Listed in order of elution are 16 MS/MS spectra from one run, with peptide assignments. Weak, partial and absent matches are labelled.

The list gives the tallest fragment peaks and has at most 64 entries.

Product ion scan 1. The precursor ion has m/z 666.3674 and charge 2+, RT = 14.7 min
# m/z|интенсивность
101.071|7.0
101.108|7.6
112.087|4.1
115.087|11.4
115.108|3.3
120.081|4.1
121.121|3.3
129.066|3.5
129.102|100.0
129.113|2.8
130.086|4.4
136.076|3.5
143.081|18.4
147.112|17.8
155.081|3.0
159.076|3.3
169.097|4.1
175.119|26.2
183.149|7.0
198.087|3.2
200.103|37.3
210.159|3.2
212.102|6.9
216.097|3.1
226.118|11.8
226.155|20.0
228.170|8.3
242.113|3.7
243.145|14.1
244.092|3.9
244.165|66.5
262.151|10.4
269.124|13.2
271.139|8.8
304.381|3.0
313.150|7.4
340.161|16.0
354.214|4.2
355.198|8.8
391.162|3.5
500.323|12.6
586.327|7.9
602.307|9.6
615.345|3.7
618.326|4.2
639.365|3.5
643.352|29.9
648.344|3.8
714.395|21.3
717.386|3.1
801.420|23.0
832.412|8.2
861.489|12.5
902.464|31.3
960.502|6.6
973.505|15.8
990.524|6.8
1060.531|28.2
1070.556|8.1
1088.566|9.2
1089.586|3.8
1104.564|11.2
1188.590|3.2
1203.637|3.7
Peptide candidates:
- KVNEFAE(+14.02)KQPK, probability 0.85
Molecular formula: C60H98N16O18
Precursor mass error: -3.2 ppm
Interpreted peaks: 129.102 = y1-H2O | 244.165 = y2 | 226.155 = y2-H2O | 147.112 = y1 | 973.505 = y8-NH3 | 500.323 = y4 | 861.489 = y7 | 1104.564 = y9 | 1088.566 = b9 | 355.198 = y3-NH3 | 228.170 = b2 | 832.412 = b7 | 1070.556 = b9-H2O | 101.108 = a1 | 101.071 = Imm-Q | 990.524 = y8 | 960.502 = b8 | 130.086 = y1-NH3 | 618.326 = b5 | 354.214 = y3-H2O | 120.081 = Imm-F | 1203.637 = y10 | 391.162 = internal NEF | 210.159 = b2-H2O

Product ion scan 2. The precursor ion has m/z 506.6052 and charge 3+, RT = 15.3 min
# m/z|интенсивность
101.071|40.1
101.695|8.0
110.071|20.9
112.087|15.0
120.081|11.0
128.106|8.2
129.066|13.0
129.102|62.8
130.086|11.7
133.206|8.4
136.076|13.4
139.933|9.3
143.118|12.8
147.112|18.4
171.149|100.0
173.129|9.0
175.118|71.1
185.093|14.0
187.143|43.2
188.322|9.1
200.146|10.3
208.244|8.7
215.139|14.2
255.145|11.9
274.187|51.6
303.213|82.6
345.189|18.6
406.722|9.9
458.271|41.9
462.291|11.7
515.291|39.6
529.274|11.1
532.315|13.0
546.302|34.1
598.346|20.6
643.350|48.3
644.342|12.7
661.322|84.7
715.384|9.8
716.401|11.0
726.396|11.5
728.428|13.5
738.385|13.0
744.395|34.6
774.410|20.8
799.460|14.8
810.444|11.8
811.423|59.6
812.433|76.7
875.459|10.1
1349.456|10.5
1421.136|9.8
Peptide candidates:
- R(+14.02)STVGQTIDQDKR, probability 0.70
Interpreted peaks: 661.322 = y5 | 303.213 = y2 | 175.118 = y1 | 643.350 = b6 | 458.271 = b4 | 101.071 = Imm-Q | 515.291 = b5 | 744.395 = b7 | 546.302 = y4 | 774.410 = y6 | 112.087 = Imm-R-NH3 | 529.274 = y4-NH3 | 716.401 = a7 | 875.459 = y7

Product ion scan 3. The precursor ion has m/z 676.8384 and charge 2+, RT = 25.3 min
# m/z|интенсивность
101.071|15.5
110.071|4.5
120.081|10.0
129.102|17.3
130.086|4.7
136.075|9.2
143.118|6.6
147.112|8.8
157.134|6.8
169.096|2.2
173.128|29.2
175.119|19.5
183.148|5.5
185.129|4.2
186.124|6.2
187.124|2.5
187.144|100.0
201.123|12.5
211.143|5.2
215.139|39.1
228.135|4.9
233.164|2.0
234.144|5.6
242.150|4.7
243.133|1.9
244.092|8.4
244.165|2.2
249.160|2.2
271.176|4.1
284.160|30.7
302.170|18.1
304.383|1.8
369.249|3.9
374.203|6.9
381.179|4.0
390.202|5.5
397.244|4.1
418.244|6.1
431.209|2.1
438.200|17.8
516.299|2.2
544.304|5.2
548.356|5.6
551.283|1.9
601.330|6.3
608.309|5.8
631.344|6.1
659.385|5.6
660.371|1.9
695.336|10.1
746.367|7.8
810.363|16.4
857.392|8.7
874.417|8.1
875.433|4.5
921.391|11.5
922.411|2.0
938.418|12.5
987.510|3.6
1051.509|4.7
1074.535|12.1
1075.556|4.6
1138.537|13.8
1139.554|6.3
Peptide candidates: unassigned

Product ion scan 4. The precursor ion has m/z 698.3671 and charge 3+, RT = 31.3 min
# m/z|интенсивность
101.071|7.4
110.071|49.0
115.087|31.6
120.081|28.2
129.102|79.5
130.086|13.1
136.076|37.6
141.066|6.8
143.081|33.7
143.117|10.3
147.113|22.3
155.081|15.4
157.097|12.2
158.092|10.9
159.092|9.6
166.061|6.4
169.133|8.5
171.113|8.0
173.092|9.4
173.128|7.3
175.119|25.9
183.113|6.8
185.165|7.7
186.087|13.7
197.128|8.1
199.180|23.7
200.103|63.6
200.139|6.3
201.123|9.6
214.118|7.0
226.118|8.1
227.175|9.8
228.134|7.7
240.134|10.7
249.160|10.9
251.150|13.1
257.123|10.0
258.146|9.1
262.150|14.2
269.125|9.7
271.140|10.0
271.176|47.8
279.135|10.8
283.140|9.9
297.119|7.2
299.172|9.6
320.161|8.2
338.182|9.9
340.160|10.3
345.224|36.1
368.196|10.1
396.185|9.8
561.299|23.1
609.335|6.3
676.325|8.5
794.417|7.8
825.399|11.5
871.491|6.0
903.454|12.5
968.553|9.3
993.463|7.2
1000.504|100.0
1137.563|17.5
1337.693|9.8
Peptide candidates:
- AAGVNATAVSLHPGAVDTDLGR picked at isotope +1, probability 0.98
Molecular formula: C88H146N28O31
Interpreted peaks: 1000.504 = y10 | 129.102 = internal GV-CO | 200.103 = b3 | 110.071 = Imm-H | 271.176 = a4 | 345.224 = y3 | 143.081 = b2 | 115.087 = a2 | 175.119 = y1 | 561.299 = y5 | 1137.563 = y11 | 155.081 = internal PG | 186.087 = internal NA | 251.150 = internal LH | 903.454 = y9 | 157.097 = internal GV | 158.092 = y1-NH3 | 240.134 = internal AVS-H2O | 143.117 = internal AV-CO | 271.140 = internal GVN | 338.182 = internal SLH | 396.185 = b5-NH3 | 201.123 = internal SL | 299.172 = b4 | 173.092 = internal AT | 258.146 = internal AVS | 676.325 = y6 | 226.118 = internal PGA | 171.113 = internal AV | 228.134 = internal AGV | 173.128 = internal SL-CO | 214.118 = internal VN | 183.113 = internal SL-H2O

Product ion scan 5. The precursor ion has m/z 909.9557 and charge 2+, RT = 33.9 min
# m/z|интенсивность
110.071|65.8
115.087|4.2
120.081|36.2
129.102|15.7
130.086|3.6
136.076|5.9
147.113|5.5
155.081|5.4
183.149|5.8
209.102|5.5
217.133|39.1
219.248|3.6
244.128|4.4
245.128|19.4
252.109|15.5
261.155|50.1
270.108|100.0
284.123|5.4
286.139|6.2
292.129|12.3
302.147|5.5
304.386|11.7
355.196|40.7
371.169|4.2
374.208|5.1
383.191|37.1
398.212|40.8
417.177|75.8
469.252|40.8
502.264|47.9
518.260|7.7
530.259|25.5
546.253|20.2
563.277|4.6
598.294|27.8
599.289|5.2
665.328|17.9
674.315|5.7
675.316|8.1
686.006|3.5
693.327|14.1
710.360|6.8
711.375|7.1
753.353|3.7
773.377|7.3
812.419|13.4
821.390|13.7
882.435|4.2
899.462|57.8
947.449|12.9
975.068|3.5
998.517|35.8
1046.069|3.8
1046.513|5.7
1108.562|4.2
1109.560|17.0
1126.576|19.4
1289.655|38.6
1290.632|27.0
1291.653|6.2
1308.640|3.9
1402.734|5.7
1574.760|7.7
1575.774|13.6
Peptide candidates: no confident match

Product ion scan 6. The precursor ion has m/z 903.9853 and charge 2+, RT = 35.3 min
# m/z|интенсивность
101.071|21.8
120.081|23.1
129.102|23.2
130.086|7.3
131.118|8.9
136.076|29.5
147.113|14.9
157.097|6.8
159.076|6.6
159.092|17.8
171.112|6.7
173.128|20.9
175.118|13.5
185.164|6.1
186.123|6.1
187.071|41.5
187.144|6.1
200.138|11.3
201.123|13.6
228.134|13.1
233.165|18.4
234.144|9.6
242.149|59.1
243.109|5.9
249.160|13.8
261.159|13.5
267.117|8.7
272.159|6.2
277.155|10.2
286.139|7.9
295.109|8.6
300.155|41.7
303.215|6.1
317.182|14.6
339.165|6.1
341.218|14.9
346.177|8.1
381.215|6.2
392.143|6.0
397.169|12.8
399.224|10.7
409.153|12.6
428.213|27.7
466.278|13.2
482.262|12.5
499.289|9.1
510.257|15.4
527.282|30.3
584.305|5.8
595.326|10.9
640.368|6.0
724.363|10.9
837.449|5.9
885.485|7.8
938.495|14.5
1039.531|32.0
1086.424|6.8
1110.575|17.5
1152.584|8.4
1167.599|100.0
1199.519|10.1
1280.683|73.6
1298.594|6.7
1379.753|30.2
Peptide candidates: no confident match

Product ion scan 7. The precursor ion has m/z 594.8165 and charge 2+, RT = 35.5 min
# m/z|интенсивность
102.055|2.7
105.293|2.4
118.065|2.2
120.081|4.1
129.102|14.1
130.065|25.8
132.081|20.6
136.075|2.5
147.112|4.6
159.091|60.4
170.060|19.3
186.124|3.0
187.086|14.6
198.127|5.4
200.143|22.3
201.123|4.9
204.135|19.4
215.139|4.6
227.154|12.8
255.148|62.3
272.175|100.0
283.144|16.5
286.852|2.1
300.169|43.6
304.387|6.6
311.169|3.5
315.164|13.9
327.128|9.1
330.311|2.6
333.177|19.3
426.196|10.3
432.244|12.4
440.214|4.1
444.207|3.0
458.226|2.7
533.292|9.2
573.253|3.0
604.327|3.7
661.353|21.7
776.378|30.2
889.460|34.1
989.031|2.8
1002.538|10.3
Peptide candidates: no confident match

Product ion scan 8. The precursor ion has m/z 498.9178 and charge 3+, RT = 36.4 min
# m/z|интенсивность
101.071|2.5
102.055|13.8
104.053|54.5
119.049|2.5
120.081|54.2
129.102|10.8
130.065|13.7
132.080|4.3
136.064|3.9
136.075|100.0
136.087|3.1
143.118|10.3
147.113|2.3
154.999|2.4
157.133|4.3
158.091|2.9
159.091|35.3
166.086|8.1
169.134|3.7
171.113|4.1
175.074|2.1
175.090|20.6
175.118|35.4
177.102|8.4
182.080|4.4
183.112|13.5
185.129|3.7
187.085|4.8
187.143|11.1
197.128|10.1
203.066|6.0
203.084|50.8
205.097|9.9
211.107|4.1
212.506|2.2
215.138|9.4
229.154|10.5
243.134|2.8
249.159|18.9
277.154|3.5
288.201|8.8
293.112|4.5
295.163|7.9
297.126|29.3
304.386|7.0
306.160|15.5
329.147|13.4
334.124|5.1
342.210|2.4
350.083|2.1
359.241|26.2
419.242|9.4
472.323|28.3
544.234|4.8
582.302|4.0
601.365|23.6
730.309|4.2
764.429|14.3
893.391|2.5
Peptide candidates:
- KDDQGWYEIALR picked at isotope +1, probability 0.99
Molecular formula: C67H100N18O21
Interpreted peaks: 136.075 = Imm-Y | 175.118 = y1 | 159.091 = Imm-W | 472.323 = y4 | 359.241 = y3 | 601.365 = y5 | 764.429 = y6 | 102.055 = Imm-E | 288.201 = y2 | 544.234 = b5 | 730.309 = b6 | 158.091 = y1-NH3 | 101.071 = Imm-Q | 342.210 = y3-NH3

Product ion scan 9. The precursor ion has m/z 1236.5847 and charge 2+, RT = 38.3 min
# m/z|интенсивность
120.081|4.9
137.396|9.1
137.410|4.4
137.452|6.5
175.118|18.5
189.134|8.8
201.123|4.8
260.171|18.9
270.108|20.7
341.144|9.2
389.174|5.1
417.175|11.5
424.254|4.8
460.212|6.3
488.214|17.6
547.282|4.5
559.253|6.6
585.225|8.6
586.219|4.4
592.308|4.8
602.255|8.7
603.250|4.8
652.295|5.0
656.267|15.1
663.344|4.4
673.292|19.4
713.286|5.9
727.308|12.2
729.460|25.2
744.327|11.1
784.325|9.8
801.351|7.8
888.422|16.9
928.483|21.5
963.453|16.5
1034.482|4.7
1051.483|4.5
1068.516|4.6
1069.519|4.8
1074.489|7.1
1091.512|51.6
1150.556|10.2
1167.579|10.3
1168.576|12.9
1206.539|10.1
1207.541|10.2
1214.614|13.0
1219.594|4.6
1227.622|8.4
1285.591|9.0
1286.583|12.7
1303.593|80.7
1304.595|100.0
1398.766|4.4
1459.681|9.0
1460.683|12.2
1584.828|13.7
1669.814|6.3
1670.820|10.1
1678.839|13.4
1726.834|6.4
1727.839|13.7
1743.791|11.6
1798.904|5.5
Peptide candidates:
- APGDFANAGPLGVPNGAPSM(+15.99)TSAEAR picked at isotope +1, probability 0.80
- APGDFANAGPLGVPNGAP(+15.99)SMTSAEAR picked at isotope +1, probability 0.05
Interpreted peaks for the first candidate: 1304.595 = y13 | 270.108 = internal PGD | 673.292 = b7 | 175.118 = y1 | 488.214 = b5 | 656.267 = b7-NH3 | 1727.839 = y18 | 1168.576 = b13 isotope | 1286.583 = y13-H2O | 727.308 = b8-NH3 | 1460.683 = y15 | 417.175 = internal PGDF | 744.327 = b8 | 1167.579 = b13 | 1150.556 = b13-NH3 | 1207.541 = y12 | 1670.820 = y17 | 784.325 = b9-NH3 | 341.144 = b4 | 602.255 = internal PGDFAN | 801.351 = b9 | 559.253 = b6 | 1798.904 = y19 | 120.081 = Imm-F | 1069.519 = b12 isotope | 1068.516 = b12 | 1051.483 = b12-NH3

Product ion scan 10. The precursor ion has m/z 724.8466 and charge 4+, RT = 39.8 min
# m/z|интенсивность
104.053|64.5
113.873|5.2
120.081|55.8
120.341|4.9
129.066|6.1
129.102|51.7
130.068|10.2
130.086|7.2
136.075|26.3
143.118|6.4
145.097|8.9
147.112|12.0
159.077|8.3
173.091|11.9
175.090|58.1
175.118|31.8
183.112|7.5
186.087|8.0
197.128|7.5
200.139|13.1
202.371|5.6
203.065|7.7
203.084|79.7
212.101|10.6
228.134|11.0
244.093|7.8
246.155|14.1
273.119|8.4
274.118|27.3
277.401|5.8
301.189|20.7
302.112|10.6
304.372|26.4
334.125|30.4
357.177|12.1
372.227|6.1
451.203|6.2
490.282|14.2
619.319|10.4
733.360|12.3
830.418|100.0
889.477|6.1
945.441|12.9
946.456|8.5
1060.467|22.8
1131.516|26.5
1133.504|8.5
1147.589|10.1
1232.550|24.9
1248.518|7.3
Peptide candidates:
- MAMAE(+14.02)TGQGK(+14.02)LFSANVTADDPNEMIAR, probability 0.30
Interpreted peaks: 830.418 = y7 | 203.084 = b2 | 104.053 = Imm-M | 175.090 = a2 | 120.081 = Imm-F | 175.118 = y1 | 334.125 = b3 | 274.118 = internal AMA | 1131.516 = y10 | 1232.550 = y11 | 1060.467 = y9 | 490.282 = y4 | 246.155 = y2 | 200.139 = internal GK(+14.02) | 945.441 = y8 | 733.360 = y6 | 173.091 = internal TA | 212.101 = internal PN | 619.319 = y5 | 145.097 = internal TA-CO | 273.119 = internal SAN | 159.077 = internal TG | 186.087 = internal GQ | 244.093 = internal NE

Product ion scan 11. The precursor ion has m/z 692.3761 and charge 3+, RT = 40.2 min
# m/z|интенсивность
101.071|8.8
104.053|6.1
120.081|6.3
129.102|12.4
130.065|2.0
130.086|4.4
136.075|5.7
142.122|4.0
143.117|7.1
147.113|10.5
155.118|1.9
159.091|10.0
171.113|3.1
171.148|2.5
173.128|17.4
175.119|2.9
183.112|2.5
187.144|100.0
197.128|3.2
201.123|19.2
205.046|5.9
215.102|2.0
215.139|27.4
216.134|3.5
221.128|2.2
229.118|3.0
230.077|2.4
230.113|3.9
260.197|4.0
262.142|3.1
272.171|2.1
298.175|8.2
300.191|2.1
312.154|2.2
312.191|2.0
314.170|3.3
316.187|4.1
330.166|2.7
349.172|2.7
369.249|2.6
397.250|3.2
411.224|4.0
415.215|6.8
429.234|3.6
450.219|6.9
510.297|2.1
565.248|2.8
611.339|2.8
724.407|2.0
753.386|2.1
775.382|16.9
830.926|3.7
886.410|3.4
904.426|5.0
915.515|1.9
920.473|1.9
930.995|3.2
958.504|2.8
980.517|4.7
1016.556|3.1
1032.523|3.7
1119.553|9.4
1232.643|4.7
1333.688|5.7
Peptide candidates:
- TLTVVDITLSKEPLDTSDK, probability 0.75
Interpreted peaks: 187.144 = a2 | 215.139 = b2 | 201.123 = internal TV | 173.128 = internal TV-CO | 775.382 = y7 | 129.102 = y1-H2O | 147.113 = y1 | 1119.553 = y10 | 298.175 = b3-H2O | 450.219 = y4 | 1333.688 = y12 | 904.426 = y8 | 1232.643 = y11 | 130.086 = y1-NH3 | 316.187 = b3 | 830.926 = y15++ | 1032.523 = y9 | 429.234 = internal VDIT | 216.134 = internal SK | 886.410 = y8-H2O | 314.170 = internal VVD | 397.250 = b4-H2O | 197.128 = b2-H2O | 930.995 = y17++ | 262.142 = y2 | 229.118 = internal DI | 565.248 = y5 | 611.339 = b6-H2O | 330.166 = internal DIT | 349.172 = y3 | 183.112 = internal TV-H2O | 312.154 = internal DIT-H2O | 300.191 = internal TVV | 215.102 = internal VD

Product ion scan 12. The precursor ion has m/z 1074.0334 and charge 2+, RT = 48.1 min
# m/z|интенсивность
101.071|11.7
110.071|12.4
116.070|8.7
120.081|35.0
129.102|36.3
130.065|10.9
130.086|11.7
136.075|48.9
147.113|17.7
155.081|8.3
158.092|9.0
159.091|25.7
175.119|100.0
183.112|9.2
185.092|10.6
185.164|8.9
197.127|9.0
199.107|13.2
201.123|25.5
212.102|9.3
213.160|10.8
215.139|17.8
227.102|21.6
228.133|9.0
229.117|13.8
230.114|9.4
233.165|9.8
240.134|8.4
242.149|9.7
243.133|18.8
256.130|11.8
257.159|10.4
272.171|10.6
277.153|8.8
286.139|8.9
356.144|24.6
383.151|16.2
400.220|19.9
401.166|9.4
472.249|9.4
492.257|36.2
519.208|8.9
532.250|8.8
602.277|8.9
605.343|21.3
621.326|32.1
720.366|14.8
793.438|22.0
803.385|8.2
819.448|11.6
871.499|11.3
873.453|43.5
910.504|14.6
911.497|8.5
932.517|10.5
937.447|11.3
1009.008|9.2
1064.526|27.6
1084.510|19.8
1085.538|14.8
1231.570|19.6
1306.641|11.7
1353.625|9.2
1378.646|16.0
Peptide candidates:
- EVGDIYLDRYEGWYLVR picked at isotope +1, probability 0.99
Molecular formula: C100H144N24O29
Interpreted peaks: 175.119 = y1 | 136.075 = Imm-Y | 873.453 = y13++ | 621.326 = y9++ | 1064.526 = precursor-H2O++ | 159.091 = Imm-W | 201.123 = a2 | 793.438 = y6 | 383.151 = b4-H2O | 1085.538 = y8 | 229.117 = b2 | 257.159 = y2-NH3 | 401.166 = b4 | 1353.625 = b11 | 1009.008 = y16++ | 158.092 = y1-NH3 | 286.139 = b3

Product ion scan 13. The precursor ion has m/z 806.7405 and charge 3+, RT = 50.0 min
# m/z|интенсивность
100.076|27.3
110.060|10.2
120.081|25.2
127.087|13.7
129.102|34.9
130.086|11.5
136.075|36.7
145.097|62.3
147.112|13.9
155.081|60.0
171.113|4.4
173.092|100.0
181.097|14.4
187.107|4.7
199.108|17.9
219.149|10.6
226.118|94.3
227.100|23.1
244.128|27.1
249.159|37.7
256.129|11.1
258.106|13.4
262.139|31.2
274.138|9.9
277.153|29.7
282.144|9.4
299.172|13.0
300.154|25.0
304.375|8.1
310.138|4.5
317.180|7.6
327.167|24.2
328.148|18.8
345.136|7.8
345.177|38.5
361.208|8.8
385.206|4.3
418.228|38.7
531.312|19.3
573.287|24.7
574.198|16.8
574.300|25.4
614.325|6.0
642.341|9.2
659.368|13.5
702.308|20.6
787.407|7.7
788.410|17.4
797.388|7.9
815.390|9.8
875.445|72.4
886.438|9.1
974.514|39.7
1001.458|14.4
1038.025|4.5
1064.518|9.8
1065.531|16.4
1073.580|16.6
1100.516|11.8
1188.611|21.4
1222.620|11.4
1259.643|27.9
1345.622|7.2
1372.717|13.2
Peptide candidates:
- ATATPETMEKIADVVAEQLGVDK picked at isotope +2, probability 0.90
Molecular formula: C103H174N26O38S
Interpreted peaks: 173.092 = b2 | 226.118 = b3-H2O | 145.097 = a2 | 155.081 = b2-H2O | 418.228 = y4 | 345.177 = b4 | 129.102 = y1-H2O | 262.139 = y2 | 244.128 = b3 | 300.154 = internal IAD | 327.167 = b4-H2O | 227.100 = internal PE | 531.312 = y5 | 328.148 = internal TPE | 199.108 = internal TP | 788.410 = y7 | 181.097 = internal TP-H2O | 147.112 = y1 | 659.368 = y6 | 258.106 = internal EQ | 299.172 = internal QLG | 130.086 = y1-NH3 | 256.129 = internal TAT-H2O | 274.138 = internal TAT | 642.341 = y6-NH3 | 361.208 = y3 | 317.180 = a4 | 310.138 = internal TPE-H2O | 171.113 = internal VA | 385.206 = internal ADVV

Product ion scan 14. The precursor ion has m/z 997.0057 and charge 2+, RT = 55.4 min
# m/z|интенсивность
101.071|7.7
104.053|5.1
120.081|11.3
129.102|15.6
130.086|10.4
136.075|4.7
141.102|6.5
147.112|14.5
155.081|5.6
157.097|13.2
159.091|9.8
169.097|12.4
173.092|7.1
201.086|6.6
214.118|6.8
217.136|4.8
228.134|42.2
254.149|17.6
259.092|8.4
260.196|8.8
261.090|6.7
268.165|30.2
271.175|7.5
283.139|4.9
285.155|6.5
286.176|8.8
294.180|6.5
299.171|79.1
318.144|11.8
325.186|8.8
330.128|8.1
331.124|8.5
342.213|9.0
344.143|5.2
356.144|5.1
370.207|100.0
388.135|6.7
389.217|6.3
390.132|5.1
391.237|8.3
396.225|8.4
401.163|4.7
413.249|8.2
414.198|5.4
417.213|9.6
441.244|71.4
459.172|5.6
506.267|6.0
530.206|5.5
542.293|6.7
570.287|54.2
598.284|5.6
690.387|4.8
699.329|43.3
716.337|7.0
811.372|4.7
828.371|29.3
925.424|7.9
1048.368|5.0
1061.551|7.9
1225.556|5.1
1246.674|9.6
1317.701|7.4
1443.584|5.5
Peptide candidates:
- ATIMEEAGKLEEALDMLK picked at isotope +1, probability 0.99
Molecular formula: C85H146N20O30S2
Interpreted peaks: 268.165 = b3-H2O | 129.102 = y1-H2O | 147.112 = y1 | 130.086 = y1-NH3 | 1246.674 = y11 | 417.213 = b4 | 260.196 = y2 | 286.176 = b3 | 391.237 = y3 | 1061.551 = y9 | 1317.701 = y12 | 173.092 = b2 | 506.267 = y4 | 155.081 = b2-H2O | 104.053 = Imm-M | 690.387 = y6

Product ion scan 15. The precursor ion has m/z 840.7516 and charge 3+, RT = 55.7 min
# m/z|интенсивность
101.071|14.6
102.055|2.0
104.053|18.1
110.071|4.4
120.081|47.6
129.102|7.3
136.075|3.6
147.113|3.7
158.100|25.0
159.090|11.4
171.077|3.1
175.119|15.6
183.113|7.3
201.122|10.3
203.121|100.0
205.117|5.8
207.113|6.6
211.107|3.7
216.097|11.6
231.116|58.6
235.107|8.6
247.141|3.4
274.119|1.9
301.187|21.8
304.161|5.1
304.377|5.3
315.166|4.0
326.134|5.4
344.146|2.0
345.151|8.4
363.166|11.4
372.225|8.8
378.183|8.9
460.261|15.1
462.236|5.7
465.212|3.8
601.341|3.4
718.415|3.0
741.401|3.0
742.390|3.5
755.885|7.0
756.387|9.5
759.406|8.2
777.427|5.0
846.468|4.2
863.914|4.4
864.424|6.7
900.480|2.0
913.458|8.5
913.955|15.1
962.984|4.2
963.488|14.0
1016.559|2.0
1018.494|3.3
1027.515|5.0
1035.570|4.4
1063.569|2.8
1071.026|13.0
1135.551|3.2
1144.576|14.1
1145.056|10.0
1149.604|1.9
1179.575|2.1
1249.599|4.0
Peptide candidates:
- MVFSQ(+0.98)VVTDLEHLGSDLADRER picked at isotope +2, probability 0.90
Molecular formula: C107H172N30O38S
Interpreted peaks: 203.121 = a2 | 231.116 = b2 | 120.081 = Imm-F | 104.053 = Imm-M | 175.119 = y1 | 913.955 = y16++ isotope | 460.261 = y3 | 1144.576 = y20++ | 963.488 = b18-H2O++ | 1071.026 = y19++ | 201.122 = internal VT | 756.387 = y13++ isotope | 378.183 = b3 | 235.107 = internal FS | 913.458 = y16++ | 759.406 = y6 | 183.113 = internal VT-H2O | 755.885 = y13++ | 864.424 = y15++ isotope | 207.113 = internal FS-CO | 304.161 = y2 | 1027.515 = y18++ | 863.914 = y15++ | 110.071 = Imm-H | 962.984 = y17++ | 465.212 = b4 | 742.390 = y6-NH3 | 247.141 = internal VF | 1018.494 = y9 | 1135.551 = y20-H2O++ | 741.401 = y6-H2O | 102.055 = Imm-E

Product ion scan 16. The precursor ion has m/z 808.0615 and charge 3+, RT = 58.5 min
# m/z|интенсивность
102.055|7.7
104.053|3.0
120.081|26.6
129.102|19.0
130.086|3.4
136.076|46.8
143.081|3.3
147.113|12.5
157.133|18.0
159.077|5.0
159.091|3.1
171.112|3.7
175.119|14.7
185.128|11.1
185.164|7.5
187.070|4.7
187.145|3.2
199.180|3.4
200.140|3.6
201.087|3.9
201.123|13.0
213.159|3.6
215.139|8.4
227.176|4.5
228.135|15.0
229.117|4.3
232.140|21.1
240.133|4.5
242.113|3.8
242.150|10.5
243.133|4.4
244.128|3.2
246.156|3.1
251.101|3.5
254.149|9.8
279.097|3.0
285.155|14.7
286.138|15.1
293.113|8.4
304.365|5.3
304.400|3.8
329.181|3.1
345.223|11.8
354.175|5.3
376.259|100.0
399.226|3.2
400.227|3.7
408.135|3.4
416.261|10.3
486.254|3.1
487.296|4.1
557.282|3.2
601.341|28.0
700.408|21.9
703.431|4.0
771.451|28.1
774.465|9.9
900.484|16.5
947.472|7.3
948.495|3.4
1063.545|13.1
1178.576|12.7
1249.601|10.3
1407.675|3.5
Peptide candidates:
- (+43.01)-AIGSIDASGVTSAADYEAVNAALGR, probability 0.50
Interpreted peaks: 136.076 = Imm-Y | 771.451 = y8 | 601.341 = y6 | 700.408 = y7 | 232.140 = y2 | 157.133 = internal AL-CO | 900.484 = y9 | 228.135 = b2 | 175.119 = y1 | 285.155 = b3 | 1063.545 = y10 | 201.123 = internal SI | 1178.576 = y11 | 345.223 = y3 | 185.128 = internal AL | 242.150 = internal ALG | 1249.601 = y12 | 416.261 = y4 | 293.113 = internal YE | 102.055 = Imm-E | 354.175 = b4-H2O | 159.077 = internal AS | 187.070 = internal DA | 229.117 = internal ID | 487.296 = y5 | 201.087 = internal EA | 171.112 = internal IG | 200.140 = a2 | 1407.675 = y14 | 251.101 = internal DY-CO | 143.081 = internal AA | 244.128 = internal SGV | 279.097 = internal DY

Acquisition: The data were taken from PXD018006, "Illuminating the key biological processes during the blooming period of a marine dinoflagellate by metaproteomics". Species sampled: Prorocentrum donghaiense. Digestion of the proteins employed trypsin. Fragmentation was carried out by HCD, with Q Exactive HF as the instrument.